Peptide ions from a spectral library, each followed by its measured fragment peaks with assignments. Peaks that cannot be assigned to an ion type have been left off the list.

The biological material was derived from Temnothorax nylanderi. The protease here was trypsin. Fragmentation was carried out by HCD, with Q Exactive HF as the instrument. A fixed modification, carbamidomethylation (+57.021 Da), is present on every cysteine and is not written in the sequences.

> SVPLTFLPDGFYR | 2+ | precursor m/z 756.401
159.113;24.4 <a2>
175.120;21.3 <y1>
187.108;19.7 <b2>
294.182;17.9 <int PLT-H2O>
312.192;33.8 <int PLT>
326.172;26.8 <int LPD>
542.272;29.8 <y4>
754.359;100.0 <y6>
867.435;34.9 <y7>
1014.503;28.2 <y8>
1115.561;72.7 <y9>
1325.684;28.2 <y11>
How sure: 99%